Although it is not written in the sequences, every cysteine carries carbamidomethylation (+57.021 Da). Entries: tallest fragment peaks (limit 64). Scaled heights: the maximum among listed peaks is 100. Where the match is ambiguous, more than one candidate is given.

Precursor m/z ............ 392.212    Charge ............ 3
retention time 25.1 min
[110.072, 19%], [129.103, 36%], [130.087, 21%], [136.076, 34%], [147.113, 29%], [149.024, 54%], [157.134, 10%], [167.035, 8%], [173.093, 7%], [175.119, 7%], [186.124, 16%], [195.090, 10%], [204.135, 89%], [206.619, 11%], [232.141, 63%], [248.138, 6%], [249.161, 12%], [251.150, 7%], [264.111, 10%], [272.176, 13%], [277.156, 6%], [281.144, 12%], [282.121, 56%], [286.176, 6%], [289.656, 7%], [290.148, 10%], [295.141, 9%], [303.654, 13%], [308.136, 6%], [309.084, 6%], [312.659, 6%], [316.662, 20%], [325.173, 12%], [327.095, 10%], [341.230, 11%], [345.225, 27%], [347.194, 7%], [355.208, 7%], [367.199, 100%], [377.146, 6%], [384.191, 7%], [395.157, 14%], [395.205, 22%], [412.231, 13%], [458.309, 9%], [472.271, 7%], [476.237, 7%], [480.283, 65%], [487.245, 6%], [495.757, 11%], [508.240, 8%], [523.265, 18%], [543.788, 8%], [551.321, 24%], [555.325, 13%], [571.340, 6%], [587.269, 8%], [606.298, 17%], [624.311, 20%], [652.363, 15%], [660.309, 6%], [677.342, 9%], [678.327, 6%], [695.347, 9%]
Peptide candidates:
- SGHIQTALYGK [high, 99%]
Monoisotopic mass: 1173.6142 Da
Share of listed intensity explained: 61%
Bonds covered: 8 of 10
Assignments: 147.113 (y1), 204.135 (y2), 367.199 (y3), 480.283 (y4), 551.321 (y5), 652.363 (y6), 282.121 (b3), 395.205 (b4), 523.265 (b5), 624.311 (b6), 312.659 (b6++), 695.347 (b7), 129.103 (y1-H2O), 130.087 (y1-NH3), 186.124 (y2-H2O), 264.111 (b3-H2O), 606.298 (b6-H2O), 303.654 (b6-H2O++), 677.342 (b7-H2O), 678.327 (b7-NH3), 173.093 (int(TA)), 195.090 (int(GH)), 249.161 (int(LY-CO)), 251.150 (int(HI)), 277.156 (int(LY)), 286.176 (int(TAL)), 110.072 (imm H), 136.076 (imm Y)

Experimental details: Taxon: Homo sapiens. Protease for the digest: trypsin. The fragmentation method was HCD.